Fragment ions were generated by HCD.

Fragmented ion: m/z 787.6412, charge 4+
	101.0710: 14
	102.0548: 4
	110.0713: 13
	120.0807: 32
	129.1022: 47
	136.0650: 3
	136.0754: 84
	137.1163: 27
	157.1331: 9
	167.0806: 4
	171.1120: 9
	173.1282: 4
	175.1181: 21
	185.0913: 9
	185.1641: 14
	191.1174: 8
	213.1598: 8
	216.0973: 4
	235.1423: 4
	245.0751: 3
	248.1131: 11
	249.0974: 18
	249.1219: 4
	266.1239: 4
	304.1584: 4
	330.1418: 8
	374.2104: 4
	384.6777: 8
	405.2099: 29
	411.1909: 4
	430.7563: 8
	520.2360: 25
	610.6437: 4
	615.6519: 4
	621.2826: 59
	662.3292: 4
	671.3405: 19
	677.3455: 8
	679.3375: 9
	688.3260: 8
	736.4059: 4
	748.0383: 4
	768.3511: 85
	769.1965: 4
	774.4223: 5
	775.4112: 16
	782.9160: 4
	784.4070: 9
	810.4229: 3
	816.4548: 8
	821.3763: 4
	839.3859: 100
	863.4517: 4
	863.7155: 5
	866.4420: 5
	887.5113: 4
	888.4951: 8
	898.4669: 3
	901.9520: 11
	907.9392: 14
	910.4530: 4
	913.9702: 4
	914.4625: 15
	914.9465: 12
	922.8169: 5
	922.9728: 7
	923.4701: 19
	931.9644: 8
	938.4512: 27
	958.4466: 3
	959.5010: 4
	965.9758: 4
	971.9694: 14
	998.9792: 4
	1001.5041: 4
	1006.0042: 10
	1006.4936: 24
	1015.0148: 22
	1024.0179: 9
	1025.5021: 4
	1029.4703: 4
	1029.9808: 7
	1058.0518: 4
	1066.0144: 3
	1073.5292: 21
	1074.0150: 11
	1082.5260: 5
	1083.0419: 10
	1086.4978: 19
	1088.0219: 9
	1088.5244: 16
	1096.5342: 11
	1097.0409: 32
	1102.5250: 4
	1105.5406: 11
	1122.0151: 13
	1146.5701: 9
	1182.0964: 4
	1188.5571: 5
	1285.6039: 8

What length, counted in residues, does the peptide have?
28 amino acid residues.

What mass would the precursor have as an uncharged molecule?
The value is 3146.536 Da, the product of (m/z − 1.00728) and 4.

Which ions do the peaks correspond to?
| m/z | ion |
|---|---|
| 175.1181 | y1+ |
| 304.1584 | y2+ |
| 405.2099 | y3+ |
| 520.2360 | y4+ |
| 621.2826 | y5+ |
| 768.3511 | y6+ |
| 384.6777 | y6++ |
| 839.3859 | y7+ |
| 938.4512 | y8+ |
| 1188.5571 | y10+ |
| 1285.6039 | y11+ |
| 907.9392 | y16++ |
| 971.9694 | y17++ |
| 1029.4703 | y18++ |
| 1086.4978 | y19++ |
| 1122.0151 | y20++ |
| 266.1239 | b2+ |
| 931.9644 | b17++ |
| 1024.0179 | b19++ |
| 1105.5406 | b20++ |
| 821.3763 | y7-H2O+ |
| 411.1909 | y7-H2O++ |
| 248.1131 | b2-H2O+ |
| 249.0974 | b2-NH3+ |
| 662.3292 | b6-NH3+ |
| 774.4223 | b7-H2O+ |
| 775.4112 | b7-NH3+ |
| 887.5113 | b8-H2O+ |
| 888.4951 | b8-NH3+ |
| 922.9728 | b17-H2O++ |
| 923.4701 | b17-NH3++ |
| 1015.0148 | b19-H2O++ |
| 1096.5342 | b20-H2O++ |
| 1097.0409 | b20-NH3++ |
| 1146.5701 | b21-NH3++ |
| 1182.0964 | b22-NH3++ |
| 101.0710 | a1+ |
| 167.0806 | internal-PS-H2O |
| 171.1120 | internal-VA |
| 185.0913 | internal-PS |
| 249.1219 | internal-FT |
| 102.0548 | E immonium |
| 110.0713 | H immonium |
| 120.0807 | F immonium |
| 136.0754 | Y immonium |
| 1029.9808 | y18++ isotope |

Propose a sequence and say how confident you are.
QHGKVEIIANDQGNRTTPSYVAFTDTER (very strong, 99%)

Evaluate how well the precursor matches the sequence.
The calculated value is m/z 787.6418, and the resulting error is -0.8 ppm.

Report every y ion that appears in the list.
y1, y2, y3, y4, y5, y6, y7, y8, y10, y11, y16, y17, y18, y19 and y20.

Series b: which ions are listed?
b2, b17, b19 and b20.

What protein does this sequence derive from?
Heat shock-related 70 kDa protein 2 (HSPA2, P54652), residues 23 to 50; number of other genes with the same peptide: 4.